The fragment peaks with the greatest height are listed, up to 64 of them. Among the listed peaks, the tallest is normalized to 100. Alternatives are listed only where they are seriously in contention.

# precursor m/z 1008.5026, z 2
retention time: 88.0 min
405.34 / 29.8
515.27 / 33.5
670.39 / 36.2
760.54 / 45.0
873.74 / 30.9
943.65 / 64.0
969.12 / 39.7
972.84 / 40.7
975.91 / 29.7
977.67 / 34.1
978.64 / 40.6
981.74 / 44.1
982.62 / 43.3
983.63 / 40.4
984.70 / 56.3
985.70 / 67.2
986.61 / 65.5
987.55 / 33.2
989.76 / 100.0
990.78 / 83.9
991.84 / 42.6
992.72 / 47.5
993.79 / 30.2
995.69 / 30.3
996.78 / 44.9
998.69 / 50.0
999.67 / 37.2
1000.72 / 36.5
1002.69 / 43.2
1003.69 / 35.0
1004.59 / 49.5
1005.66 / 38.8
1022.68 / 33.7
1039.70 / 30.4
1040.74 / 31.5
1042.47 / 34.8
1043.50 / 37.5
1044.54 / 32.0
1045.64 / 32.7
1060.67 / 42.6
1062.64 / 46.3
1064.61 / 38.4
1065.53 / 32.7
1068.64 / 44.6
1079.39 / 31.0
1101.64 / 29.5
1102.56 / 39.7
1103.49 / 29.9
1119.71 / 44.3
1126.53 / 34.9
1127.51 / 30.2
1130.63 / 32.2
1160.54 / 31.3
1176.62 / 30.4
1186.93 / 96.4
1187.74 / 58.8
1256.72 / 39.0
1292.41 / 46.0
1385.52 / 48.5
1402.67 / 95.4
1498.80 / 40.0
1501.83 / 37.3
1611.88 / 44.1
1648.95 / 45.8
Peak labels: y4 at 405.34; y7 +EII at 760.54; y8 +L at 873.74; y9 +L at 986.61; y10 +D at 1101.64; y13 +GDE at 1402.67; y14 +V at 1501.83; y15 +F at 1648.95; b3 +[Carbamidomethyl]-FYF at 515.27; b10 at 1256.72; b12 +EI at 1498.80; b13 +I at 1611.88; y9 13C at 987.55
Matches:
1. [Carbamidomethyl]-FYFVGDEDLLEIIGNSK, medium, 75%

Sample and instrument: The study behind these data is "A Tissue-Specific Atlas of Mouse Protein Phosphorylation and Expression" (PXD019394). Species: Mus musculus. Experimental condition: run type: fraction series; material: brain; extract: whole proteome, in-gel tryptic digest; fraction: 1. Digestion: trypsin. Setup: LTQ Orbitrap, CID. Low-resolution MS/MS; allow 0.5 m/z on fragment masses.